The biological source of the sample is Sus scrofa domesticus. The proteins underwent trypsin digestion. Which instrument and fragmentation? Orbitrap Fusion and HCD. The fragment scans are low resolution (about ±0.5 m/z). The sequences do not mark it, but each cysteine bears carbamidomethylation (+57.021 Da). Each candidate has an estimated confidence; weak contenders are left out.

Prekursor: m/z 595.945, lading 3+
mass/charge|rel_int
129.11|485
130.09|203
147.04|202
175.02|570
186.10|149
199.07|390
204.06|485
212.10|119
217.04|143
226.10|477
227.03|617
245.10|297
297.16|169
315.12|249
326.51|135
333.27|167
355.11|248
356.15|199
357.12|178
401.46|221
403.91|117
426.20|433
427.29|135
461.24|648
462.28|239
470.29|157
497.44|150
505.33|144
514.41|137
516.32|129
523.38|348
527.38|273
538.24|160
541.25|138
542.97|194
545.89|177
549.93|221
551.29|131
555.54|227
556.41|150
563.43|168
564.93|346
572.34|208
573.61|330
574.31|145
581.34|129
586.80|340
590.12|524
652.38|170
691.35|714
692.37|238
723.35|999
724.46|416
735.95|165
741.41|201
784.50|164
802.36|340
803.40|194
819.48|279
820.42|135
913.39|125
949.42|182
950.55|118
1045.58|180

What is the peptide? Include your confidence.
EDAPKAEPEQTEGAEGK
Estimated confidence: 0.99
Alternatives: nothing close

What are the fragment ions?
147.04: y1, 204.06: y2, 333.27: y3, 461.24: y5, 691.35: y7, 819.48: y8, 1045.58: y10, 523.38: y10²⁺, 735.95: y14²⁺, 245.10: b2, 541.25: b5, 741.41: b7, 129.11: y1-H2O, 186.10: y2-H2O, 227.03: b2-H2O, 723.35: b7-H2O, 949.42: b9-H2O, 217.04: a2, 462.28: y5+i, 692.37: y7+i, 724.46: b7-H2O+i, 950.55: b9-H2O+i

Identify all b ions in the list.
b2, b5 and b7.

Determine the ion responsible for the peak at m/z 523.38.
m/z 523.38 is y10²⁺: the last 10 residues (PEQTEGAEGK), charge 2+.